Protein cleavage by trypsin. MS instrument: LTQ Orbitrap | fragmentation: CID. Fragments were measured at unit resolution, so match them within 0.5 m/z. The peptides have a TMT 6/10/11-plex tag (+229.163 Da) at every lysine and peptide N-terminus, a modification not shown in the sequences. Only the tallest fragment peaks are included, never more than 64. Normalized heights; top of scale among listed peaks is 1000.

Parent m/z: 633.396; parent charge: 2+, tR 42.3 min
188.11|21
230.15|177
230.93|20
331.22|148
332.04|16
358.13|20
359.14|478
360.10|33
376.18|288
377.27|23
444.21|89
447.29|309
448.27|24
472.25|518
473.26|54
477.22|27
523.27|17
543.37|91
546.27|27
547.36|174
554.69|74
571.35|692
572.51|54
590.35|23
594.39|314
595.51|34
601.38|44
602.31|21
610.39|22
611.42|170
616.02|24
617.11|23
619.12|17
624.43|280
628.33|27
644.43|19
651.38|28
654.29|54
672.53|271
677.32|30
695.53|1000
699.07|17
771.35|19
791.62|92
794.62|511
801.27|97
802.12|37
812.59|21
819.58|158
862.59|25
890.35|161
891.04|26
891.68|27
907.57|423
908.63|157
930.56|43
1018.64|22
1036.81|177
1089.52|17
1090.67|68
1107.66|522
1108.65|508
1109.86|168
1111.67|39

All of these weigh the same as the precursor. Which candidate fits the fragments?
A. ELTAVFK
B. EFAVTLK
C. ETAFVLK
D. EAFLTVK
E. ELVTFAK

E: ELVTFAK. The number of matched b and y ions is 8 for A, 5 for B, 4 for C, 5 for D and 12 for E.

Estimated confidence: 99%
What each peak is:
m/z 695.53: y_4
m/z 571.35: b_3
m/z 472.25: b_2
m/z 794.62: y_5
m/z 359.14: b_1
m/z 907.57: y_6
m/z 594.39: y_3
m/z 447.29: y_2
m/z 376.18: y_1
m/z 624.43: parent-H2O^2+
m/z 672.53: b_4
m/z 890.35: b_6
m/z 819.58: b_5
m/z 908.63: y_6 iso1
m/z 331.22: a_1
m/z 801.27: b_5-H2O
m/z 543.37: a_3
m/z 444.21: a_2
m/z 654.29: b_4-H2O
m/z 473.26: b_2 iso1
m/z 572.51: b_3 iso1
m/z 802.12: b_5-H2O iso1
m/z 595.51: y_3 iso1
m/z 360.10: b_1 iso1
m/z 677.32: y_4-H2O
m/z 862.59: a_6
m/z 448.27: y_2 iso1
m/z 377.27: y_1 iso1